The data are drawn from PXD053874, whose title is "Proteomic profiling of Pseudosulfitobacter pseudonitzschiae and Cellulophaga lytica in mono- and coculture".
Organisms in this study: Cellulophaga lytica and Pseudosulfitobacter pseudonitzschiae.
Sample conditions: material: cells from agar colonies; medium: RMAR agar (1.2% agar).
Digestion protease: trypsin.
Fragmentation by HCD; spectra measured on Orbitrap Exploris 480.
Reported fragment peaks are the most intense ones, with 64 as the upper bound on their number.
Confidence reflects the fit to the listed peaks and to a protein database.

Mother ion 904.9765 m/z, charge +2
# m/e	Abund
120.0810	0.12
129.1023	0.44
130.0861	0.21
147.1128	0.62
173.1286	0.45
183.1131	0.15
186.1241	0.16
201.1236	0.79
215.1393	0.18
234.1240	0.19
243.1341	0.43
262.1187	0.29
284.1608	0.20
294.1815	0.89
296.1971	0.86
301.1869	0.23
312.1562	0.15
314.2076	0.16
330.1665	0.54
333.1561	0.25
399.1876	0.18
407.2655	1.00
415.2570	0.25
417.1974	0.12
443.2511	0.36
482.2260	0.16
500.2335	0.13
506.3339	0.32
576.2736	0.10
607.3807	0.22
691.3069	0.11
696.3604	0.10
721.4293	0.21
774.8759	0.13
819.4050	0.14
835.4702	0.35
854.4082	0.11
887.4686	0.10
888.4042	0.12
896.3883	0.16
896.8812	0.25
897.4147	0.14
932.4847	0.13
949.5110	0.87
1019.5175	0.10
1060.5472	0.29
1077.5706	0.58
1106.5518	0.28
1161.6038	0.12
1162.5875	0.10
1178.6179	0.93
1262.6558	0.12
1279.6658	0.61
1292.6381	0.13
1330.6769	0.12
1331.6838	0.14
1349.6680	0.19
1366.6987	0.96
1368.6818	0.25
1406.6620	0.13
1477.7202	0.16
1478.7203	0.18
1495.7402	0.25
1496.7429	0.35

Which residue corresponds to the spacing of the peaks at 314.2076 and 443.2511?
The gap equals 129.0435 and corresponds to glutamate (E), which has a residue mass of 129.0426.

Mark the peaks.
147.1128	y1 +K
294.1815	y2 +F
407.2655	y3 +L
506.3339	y4 +V
607.3807	y5 +T
721.4293	y6 +N
835.4702	y7 +N
949.5110	y8 +N
1077.5706	y9 +Q
1178.6179	y10 +T
1279.6658	y11 +T
1366.6987	y12 +S
1495.7402	y13 +E
201.1236	b2 +IS
314.2076	b3 +L
443.2511	b4 +E
129.1023	y1-H2O
130.0861	y1-NH3
932.4847	y8-NH3
1060.5472	y9-NH3
1349.6680	y12-NH3
1477.7202	y13-H2O
1478.7203	y13-NH3
183.1131	b2-H2O
296.1971	b3-H2O
173.1286	a2
415.2570	a4
215.1393	internal LE-CO
243.1341	internal LE
312.1562	internal SLE-H2O
330.1665	internal SLE
417.1974	internal SLES
120.0810	imm. F
1496.7429	y13 13C

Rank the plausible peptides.
ISLESTTQNNNTVLFK (prob. 99%)